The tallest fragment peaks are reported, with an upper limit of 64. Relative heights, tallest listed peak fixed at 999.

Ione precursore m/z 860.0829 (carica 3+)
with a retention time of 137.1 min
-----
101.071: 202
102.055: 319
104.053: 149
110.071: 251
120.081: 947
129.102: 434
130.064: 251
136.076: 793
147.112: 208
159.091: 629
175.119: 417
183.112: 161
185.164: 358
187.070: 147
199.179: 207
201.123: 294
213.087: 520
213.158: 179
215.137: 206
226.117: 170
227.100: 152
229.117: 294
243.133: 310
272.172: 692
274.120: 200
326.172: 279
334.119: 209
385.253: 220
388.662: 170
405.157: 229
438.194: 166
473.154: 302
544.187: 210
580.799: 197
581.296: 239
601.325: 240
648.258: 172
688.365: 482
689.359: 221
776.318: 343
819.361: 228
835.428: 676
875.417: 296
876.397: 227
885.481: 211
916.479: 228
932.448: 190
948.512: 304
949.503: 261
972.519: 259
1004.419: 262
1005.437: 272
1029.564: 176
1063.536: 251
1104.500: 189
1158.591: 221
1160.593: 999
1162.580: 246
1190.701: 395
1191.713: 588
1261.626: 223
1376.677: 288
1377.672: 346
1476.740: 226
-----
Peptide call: M(+15.99)WAGWQVEVVDTPDIFSSEIPR (secure, 99%)
Calculated mass: 2577.2210 Da; Precursor error: +2.3 ppm; Bond coverage: 16 of 21; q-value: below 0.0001; Taxon: Mus musculus; Precursor neutral mass: 2577.227 Da
Peak annotations: 1160.593: y10 | 120.081: imm(F) | 272.172: y2 | 835.428: y7 | 159.091: imm(W) | 213.087: PD internal | 688.365: y6 | 175.119: y1 | 1377.672: y12 13C | 776.318: b6 | 102.055: imm(E) | 243.133: EI internal | 948.512: y8 | 201.123: VE-CO internal | 229.117: VE internal | 1376.677: y12 | 326.172: PDI internal | 1004.419: b8 | 1063.536: y9 | 601.325: y5 | 581.296: y10 2+ 13C | 405.157: b3 | 1261.626: y11 | 385.253: y3 | 334.119: b2 | 215.137: EI-CO internal | 101.071: imm(Q) | 580.799: y10 2+ | 648.258: b5 | 104.053: imm(M)

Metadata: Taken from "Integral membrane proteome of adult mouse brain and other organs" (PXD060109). Sample origin: Mus musculus. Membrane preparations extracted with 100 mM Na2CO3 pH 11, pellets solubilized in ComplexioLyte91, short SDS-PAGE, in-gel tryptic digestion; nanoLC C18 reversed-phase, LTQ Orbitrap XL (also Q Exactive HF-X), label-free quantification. Protein digestion was performed with trypsin.